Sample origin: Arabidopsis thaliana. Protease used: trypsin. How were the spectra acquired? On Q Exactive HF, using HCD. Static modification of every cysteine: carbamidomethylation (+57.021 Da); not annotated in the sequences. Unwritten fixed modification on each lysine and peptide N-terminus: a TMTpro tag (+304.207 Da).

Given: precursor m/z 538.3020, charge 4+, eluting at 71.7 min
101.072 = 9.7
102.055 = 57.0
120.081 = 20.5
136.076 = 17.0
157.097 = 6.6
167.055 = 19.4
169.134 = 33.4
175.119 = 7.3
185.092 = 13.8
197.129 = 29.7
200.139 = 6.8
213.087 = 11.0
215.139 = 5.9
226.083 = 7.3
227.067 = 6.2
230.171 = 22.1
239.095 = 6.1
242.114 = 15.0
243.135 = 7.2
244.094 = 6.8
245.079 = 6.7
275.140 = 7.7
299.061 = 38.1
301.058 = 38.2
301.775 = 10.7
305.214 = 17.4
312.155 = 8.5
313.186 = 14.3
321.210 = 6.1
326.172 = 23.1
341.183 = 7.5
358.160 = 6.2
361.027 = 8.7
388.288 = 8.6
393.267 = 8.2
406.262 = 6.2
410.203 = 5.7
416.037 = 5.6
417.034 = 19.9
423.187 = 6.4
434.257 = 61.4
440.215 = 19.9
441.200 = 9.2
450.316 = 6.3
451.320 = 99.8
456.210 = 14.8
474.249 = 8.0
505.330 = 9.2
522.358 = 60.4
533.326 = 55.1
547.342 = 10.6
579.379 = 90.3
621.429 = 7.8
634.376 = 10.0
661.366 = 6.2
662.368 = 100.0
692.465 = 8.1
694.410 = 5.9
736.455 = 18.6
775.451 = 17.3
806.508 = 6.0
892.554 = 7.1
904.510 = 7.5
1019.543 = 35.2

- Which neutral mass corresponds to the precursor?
  2149.179 Da [(m/z − 1.00728) × 4].

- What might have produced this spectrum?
    EVELEDPVENIGAK - 99%

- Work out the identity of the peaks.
  imm. E = 102.055 | int PV-CO = 169.134 | int DP-CO = 185.092 | int PV = 197.129 | int DP = 213.087 | int EL-CO = 215.139 | int EN-H2O = 226.083 | int ED-H2O = 227.067 | int EL = 243.135 | int EN = 244.094 | int ED = 245.079 | whole tag = 305.214 | int DPV = 312.155 | int PVE = 326.172 | int LED = 358.160 | a1 = 406.262 | b1 = 434.257 | int PVEN = 440.215 | int EDPV = 441.200 | y1 = 451.320 | a2 = 505.330 | y2 = 522.358 | b2 = 533.326 | y3 = 579.379 | a3 = 634.376 | b3 = 662.368 | y4 = 692.465 | b4 = 775.451 | y5 = 806.508

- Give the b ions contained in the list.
  b1, b2, b3 and b4.